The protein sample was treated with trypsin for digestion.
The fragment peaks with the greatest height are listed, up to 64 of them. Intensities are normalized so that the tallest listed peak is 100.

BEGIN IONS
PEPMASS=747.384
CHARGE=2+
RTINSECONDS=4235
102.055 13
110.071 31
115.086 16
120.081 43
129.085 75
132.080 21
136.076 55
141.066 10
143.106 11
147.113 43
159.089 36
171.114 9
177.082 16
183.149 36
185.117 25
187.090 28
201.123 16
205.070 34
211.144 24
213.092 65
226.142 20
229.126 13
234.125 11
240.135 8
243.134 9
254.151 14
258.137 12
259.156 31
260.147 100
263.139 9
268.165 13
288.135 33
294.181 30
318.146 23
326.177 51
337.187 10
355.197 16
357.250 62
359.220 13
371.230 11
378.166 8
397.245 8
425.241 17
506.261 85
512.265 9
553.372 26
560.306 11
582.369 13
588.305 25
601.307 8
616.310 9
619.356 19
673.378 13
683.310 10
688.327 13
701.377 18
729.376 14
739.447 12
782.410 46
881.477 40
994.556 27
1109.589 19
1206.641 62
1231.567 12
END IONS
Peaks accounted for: y1 +K 147.113, y2 +F 294.181, y4 +PD 506.261, y6 +YL 782.410, y7 +V 881.477, y8 +I 994.556, y9 +D 1109.589, y10 +P 1206.641, b2 +TW 288.135, int PDIV 425.241, int PDIVY 588.305, immonium F 120.081, immonium Y 136.076, immonium W 159.089
Best hit: TWPDIVYLPDFK
ID confidence: high
Other candidates: none found
Chemical formula: C74H104N14O19
Calculated monoisotopic mass: 1492.7602 Da
Backbone bonds with an ion: 8 of 11
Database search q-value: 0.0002
Stretches of unproven order: T1-W2, Y7-L8, P9-D10
Likely also present: M[Oxidation]GLEYVDLYLM[Oxidation]HWPVPLK, 3+, precursor 746.04. Ions: b3 318.146, y3 357.250, y5 553.372, y6 739.447